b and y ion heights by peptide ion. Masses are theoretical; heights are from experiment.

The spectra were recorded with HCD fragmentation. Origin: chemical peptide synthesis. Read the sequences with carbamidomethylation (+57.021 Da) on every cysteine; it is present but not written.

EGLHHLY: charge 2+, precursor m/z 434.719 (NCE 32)
(182.081, 100) y1;
(574.273, 44) b5;
(370.198, 42) y6^2;
(432.224, 42) y3;
(569.283, 33) y4;
(295.165, 31) y2;
(687.357, 27) b6;
(344.182, 22) b6^2;
(437.214, 20) b4;
(187.071, 15) b2;
(341.687, 15) y5^2;
(285.145, 13) y4^2;
(739.389, 7) y6;
(287.640, 4) b5^2;
(682.367, 2) y5

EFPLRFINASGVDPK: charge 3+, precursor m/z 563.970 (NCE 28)
(244.166, 100) y2;
(707.396, 85) y13^2;
(602.314, 25) y6;
(515.282, 16) y5;
(787.394, 14) y8;
(277.118, 10) b2;
(673.352, 10) y7;
(147.113, 6) y1;
(658.870, 5) y12^2;
(790.425, 2) b6;
(301.661, 1) y6^2;
(458.261, 1) y4;
(903.509, 1) b7

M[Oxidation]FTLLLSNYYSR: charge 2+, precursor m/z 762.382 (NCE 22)
(789.353, 100) y6;
(902.437, 100) y7;
(1015.521, 73) y8;
(295.111, 49) b2;
(622.327, 43) b5;
(1128.605, 38) y9;
(1229.652, 38) y10;
(735.411, 32) b6;
(396.159, 27) b3;
(509.243, 24) b4;
(702.321, 22) y5;
(262.151, 14) y2;
(425.214, 14) y3;
(588.278, 8) y4;
(822.443, 5) b7;
(1099.549, 5) b9;
(175.119, 3) y1;
(1262.613, 3) b10;
(1376.721, 3) y11